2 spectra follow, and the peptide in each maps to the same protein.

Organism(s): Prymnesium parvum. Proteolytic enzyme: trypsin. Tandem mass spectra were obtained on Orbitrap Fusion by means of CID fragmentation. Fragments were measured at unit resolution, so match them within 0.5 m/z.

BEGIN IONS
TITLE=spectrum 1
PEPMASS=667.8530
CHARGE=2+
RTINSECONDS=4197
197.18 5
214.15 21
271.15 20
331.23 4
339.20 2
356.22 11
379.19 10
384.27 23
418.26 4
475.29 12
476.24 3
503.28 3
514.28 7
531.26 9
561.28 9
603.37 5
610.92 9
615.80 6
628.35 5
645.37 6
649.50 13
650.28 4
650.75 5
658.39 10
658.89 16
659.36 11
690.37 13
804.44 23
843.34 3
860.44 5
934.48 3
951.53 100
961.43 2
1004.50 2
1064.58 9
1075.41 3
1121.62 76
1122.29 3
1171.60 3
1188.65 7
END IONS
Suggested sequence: NVGIFNSQGSALK
Estimated probability: 99%
Assigned peaks:
- 197.18: b2-NH3
- 214.15: b2
- 271.15: b3
- 331.23: y3
- 356.22: a4
- 384.27: b4
- 418.26: y4
- 475.29: y5
- 503.28: a5
- 514.28: b5-NH3
- 531.26: b5
- 561.28: y11²⁺
- 603.37: y6
- 610.92: y12²⁺
- 628.35: b6-NH3
- 645.37: b6
- 658.89: parent-H2O²⁺
- 690.37: y7
- 804.44: y8
- 843.34: b8-NH3
- 860.44: b8
- 934.48: y9-NH3
- 951.53: y9
- 1004.50: b10
- 1064.58: y10
- 1075.41: b11
- 1121.62: y11
- 1171.60: b12-NH3
- 1188.65: b12

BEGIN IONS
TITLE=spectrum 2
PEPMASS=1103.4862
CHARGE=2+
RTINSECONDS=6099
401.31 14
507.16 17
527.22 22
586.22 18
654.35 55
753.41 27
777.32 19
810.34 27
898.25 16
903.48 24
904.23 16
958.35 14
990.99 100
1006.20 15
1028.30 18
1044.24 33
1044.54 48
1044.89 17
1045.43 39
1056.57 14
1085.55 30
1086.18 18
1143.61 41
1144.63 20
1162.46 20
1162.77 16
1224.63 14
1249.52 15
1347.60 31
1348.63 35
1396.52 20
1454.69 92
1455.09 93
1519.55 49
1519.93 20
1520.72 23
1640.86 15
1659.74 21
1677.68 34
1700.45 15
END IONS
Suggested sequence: DWVQGTGDGFVSM(+15.99)GVFTDGSK
Estimated probability: 99%
Assigned peaks:
- 401.31: b3
- 507.16: y5
- 586.22: b5
- 654.35: y6
- 753.41: y7
- 810.34: y8
- 898.25: b9-H2O
- 903.48: y18²⁺
- 1044.54: y10
- 1143.61: y11
- 1144.63: y11 iso1
- 1162.46: b11
- 1249.52: b12
- 1347.60: y13
- 1396.52: b13
- 1519.55: y15
- 1659.74: y17-H2O
- 1677.68: y17

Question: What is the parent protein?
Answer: Malate dehydrogenase (AB1Y20_012876, A0AB34IM00).

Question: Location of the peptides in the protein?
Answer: NVGIFNSQGSALK (107-119), DWVQGTGDGFVSMGVFTDGSK (251-271).

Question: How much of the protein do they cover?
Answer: Sequence coverage is 10% (34 of 325 residues).